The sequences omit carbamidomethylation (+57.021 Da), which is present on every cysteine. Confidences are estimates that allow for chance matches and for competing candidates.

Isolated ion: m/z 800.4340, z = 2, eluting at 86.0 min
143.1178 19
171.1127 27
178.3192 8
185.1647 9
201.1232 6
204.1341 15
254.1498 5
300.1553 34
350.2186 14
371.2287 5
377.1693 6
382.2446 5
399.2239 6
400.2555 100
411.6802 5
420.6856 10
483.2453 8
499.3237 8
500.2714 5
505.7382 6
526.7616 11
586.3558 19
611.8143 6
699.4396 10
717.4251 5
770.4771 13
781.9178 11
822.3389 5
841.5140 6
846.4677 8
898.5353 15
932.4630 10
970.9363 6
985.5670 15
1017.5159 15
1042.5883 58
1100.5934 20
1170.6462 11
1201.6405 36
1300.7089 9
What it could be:
1. GLEVTDSGAAISVPVGK, probability 0.99
Elemental formula: C69H118N18O25 | Precursor mass error: +1.2 ppm | Share of listed intensity explained: 64% | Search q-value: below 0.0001
Ion assignments:
ion	m/z
a(2)	143.1178
b(2)	171.1127
internal VT	201.1232
y(2)	204.1341
internal PVG	254.1498
b(3)	300.1553
a(4)	371.2287
y(4)-H2O	382.2446
b(4)	399.2239
y(4)	400.2555
y(5)	499.3237
b(5)	500.2714
y(6)	586.3558
y(7)	699.4396
y(8)	770.4771
y(9)	841.5140
y(10)	898.5353
y(11)	985.5670
y(12)	1100.5934
y(13)	1201.6405
y(14)	1300.7089
Apparently also in the isolation window: VIHVYTHDSIGLGEDGPTHQPVEQLTSLR [z=4] - b(3) 350.2186, y(6) 717.4251, y(7) 846.4677, y(9) 1042.5883, y(10) 1170.6462

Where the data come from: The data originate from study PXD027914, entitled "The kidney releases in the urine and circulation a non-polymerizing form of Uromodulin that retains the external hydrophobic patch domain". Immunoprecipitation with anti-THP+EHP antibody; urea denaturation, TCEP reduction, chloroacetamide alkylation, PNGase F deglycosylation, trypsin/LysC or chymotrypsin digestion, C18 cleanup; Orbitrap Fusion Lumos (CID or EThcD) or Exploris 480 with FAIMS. The protease here was trypsin. Fragmentation was done with HCD.